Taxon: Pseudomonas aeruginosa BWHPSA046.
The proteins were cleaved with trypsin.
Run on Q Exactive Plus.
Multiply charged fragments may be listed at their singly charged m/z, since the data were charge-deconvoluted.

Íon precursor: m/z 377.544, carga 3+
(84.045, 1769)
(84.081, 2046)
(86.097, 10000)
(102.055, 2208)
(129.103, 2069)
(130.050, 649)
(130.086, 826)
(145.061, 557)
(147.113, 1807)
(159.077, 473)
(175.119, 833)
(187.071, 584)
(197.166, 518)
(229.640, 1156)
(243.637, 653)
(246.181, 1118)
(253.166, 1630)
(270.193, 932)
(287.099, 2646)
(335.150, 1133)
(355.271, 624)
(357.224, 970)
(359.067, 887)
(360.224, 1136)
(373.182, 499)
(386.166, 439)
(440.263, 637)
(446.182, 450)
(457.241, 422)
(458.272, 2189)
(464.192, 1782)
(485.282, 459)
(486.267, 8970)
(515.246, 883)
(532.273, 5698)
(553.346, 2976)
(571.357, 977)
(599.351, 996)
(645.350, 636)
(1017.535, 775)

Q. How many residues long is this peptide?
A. The peptide has 9 residues.

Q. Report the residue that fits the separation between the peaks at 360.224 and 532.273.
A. Observed 172.049, residue mass 172.048, matched to aspartate (D) with carbamidomethylation.

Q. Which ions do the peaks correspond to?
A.
y1 +K: 147.113
y2 +V: 246.181
y3 +N: 360.224
y4 +D[+57.0215]: 532.273
y8: 1017.535
b2 +LR: 270.193
b3 +S: 357.224
b4 +E: 486.267
b4²⁺: 243.637
b5 +I: 599.351
y1-H2O: 129.103
y1-NH3: 130.086
y4-NH3: 515.246
b2-NH3: 253.166
a4: 458.272
a5: 571.357
internal D[+57.0215]N: 287.099
internal RSE: 373.182
internal D[+57.0215]NV: 386.166
imm E-H2O: 84.045
imm K-NH3: 84.081
imm L/I: 86.097
imm E: 102.055

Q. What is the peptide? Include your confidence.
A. LRSEID[+57.0215]NVK
Chance of being right: 0.90

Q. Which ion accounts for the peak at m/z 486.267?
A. The signal at m/z 486.267 is annotated b4: the first 4 residues (LRSE), charge 1+.

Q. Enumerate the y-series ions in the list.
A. y1, y2, y3, y4 and y8.

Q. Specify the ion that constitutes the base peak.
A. Peak at m/z 86.097, assigned imm L/I: the immonium ion of leucine or isoleucine.